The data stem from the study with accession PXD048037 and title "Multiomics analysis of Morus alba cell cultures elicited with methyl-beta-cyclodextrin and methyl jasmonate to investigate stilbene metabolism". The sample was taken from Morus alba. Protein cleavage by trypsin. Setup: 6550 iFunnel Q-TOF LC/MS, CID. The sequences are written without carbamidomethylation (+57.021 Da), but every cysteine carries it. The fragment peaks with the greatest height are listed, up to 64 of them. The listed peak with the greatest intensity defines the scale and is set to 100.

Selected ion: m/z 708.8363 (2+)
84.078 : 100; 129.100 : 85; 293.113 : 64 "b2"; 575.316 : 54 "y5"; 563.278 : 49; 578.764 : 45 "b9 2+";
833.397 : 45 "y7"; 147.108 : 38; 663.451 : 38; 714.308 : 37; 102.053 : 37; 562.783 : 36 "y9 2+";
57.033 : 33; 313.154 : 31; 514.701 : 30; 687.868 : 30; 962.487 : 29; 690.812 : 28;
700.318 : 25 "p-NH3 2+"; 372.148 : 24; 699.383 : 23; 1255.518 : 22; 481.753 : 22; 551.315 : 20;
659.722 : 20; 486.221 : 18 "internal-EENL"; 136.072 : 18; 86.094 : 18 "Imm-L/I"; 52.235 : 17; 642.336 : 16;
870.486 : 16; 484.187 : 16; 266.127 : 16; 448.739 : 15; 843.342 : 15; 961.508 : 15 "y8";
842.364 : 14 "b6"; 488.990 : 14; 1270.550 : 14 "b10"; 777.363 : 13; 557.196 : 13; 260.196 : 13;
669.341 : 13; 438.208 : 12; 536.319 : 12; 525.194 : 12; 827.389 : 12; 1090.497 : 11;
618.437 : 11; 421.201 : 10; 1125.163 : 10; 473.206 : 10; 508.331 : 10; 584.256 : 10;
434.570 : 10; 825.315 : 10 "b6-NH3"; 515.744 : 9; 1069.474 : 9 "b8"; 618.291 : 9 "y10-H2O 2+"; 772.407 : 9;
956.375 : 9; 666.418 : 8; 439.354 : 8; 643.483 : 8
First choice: YEYKEENLSNK
Conf.: near certain
Modifications: none
Elemental formula: C62H93N15O23
Precursor error: +0.8 ppm
Explained intensity: 26%
Bond coverage: 7 of 10
Precursor neutral mass: 1415.658 Da
Residues the ladder does not order: Y1-E2, N7-L8